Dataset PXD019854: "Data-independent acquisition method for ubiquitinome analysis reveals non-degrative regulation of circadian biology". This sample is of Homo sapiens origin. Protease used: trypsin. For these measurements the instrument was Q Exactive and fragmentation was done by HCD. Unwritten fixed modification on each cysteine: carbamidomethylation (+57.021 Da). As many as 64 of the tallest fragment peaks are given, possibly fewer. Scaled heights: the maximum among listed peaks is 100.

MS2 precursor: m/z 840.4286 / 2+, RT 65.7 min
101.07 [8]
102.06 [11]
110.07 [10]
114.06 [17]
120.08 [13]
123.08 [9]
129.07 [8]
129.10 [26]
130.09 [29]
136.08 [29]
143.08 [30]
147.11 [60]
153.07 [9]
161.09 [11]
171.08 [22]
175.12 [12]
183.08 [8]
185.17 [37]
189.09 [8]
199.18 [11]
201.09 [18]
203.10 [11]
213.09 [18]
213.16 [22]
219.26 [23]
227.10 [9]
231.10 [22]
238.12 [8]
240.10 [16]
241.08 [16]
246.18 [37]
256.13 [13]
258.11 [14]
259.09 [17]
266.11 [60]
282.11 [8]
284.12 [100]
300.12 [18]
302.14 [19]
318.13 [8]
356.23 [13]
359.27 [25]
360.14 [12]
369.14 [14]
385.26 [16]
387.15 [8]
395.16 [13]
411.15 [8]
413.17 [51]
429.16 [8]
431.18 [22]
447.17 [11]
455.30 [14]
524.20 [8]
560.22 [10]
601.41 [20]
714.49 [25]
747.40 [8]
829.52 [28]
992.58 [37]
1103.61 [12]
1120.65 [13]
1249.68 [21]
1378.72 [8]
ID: [Acetyl]-ASTEEQYDLK[GG]IVK - confident
Modifications: acetylation on the N-terminus and a diglycine remnant of ubiquitin on K10
Formula: C73H118N18O27
Monoisotopic mass: 1678.8414 Da
Intensity explained: 77%
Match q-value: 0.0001
Species: Homo sapiens
Precursor neutral mass: 1678.843 Da
Peak labels: [(147.11, "y1"), (246.18, "y2"), (359.27, "y3"), (601.41, "y4"), (714.49, "y5"), (829.52, "y6"), (992.58, "y7"), (1120.65, "y8"), (1249.68, "y9"), (1378.72, "y10"), (114.06, "b1"), (201.09, "b2"), (302.14, "b3"), (431.18, "b4"), (560.22, "b5"), (129.10, "y1-H2O"), (130.09, "y1-NH3"), (1103.61, "y8-NH3"), (183.08, "b2-H2O"), (284.12, "b3-H2O"), (413.17, "b4-H2O"), (161.09, "int. ST-CO"), (171.08, "int. ST-H2O"), (185.17, "int. IV-CO"), (189.09, "int. ST"), (203.10, "int. TE-CO"), (213.09, "int. TE-H2O"), (213.16, "int. IV"), (231.10, "int. TE"), (240.10, "int. EQ-H2O"), (241.08, "int. EE-H2O"), (258.11, "int. EQ"), (259.09, "int. EE"), (300.12, "int. STE-H2O"), (318.13, "int. STE"), (356.23, "int. LK[GG]"), (360.14, "int. TEE"), (369.14, "int. EEQ-H2O"), (387.15, "int. EEQ"), (447.17, "int. STEE"), (455.30, "int. K[GG]IV"), (101.07, "immonium Q"), (102.06, "immonium E"), (136.08, "immonium Y")]